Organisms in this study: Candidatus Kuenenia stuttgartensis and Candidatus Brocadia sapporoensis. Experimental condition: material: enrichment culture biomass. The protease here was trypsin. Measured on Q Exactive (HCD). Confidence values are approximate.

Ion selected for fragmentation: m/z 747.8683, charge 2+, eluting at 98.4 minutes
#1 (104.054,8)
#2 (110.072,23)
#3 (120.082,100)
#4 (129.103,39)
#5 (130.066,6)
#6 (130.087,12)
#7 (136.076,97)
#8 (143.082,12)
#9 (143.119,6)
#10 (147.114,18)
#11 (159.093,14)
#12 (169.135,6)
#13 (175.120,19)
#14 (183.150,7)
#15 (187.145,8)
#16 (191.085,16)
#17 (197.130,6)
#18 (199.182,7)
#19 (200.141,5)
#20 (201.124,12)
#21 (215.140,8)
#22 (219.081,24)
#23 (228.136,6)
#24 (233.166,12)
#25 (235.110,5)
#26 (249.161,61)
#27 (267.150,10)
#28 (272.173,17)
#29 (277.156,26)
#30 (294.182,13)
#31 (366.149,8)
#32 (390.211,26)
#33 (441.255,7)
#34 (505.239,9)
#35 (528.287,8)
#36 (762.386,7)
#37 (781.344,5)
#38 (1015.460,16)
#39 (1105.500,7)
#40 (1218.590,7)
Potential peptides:
1) YLLNNDSFSFFK [99%]
Formula: C72H99N15O20 | Intensity explained: 59% | Bonds covered: 7 of 11 | Order taken from the database: Y1-L2, N4-D6, S7-F8
Marked peaks: y1 at 147.114 | y2 at 294.182 | y3 at 441.255 | y4 at 528.287 | y6 at 762.386 | y9 at 1105.500 | y10 at 1218.590 | b2 at 277.156 | y1-H2O at 129.103 | y1-NH3 at 130.087 | a2 at 249.161 | LN-CO internal at 200.141 | LN internal at 228.136 | SF internal at 235.110 | imm F at 120.082 | imm Y at 136.076